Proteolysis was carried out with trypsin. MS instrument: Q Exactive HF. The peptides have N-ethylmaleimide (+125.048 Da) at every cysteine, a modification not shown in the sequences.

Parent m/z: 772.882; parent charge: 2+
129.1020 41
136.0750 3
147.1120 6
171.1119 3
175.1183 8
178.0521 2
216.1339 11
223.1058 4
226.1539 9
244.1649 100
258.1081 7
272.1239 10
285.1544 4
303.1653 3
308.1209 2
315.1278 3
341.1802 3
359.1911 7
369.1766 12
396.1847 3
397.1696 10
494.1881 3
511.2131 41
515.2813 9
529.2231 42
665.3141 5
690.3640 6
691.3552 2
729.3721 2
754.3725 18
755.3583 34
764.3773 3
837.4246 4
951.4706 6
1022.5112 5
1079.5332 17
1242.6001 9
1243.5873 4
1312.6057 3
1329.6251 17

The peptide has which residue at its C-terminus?
Arginine, written R.

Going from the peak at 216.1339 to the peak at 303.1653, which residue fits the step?
The residue matching the gap of 87.0314 is serine (S), residue mass 87.0320.

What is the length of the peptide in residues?
It contains 13 residues.

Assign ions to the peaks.
136.0750: immonium Y | 175.1183: y1 | 216.1339: b2 | 285.1544: b3-H2O | 303.1653: b3 | 308.1209: SYG internal | 665.3141: y11²⁺ | 690.3640: y5 | 729.3721: y12²⁺ | 764.3773: p-NH3²⁺ | 837.4246: y6 | 951.4706: y7 | 1022.5112: y8 | 1079.5332: y9 | 1242.6001: y10 | 1312.6057: y11-NH3 | 1329.6251: y11

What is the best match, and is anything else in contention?
SKSYGANFSWNKR 99%

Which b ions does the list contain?
b2 and b3.

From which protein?
NADH dehydrogenase [ubiquinone] iron-sulfur protein 4, mitochondrial (Ndufs4, Q5XIF3), residues 157 to 169.

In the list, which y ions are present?
y1, y5, y6, y7, y8, y9, y10, y11 and y12.

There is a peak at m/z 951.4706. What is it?
m/z: 951.4706 | Ion: y7 | Description: the last 7 residues (NFSWNKR), charge 1+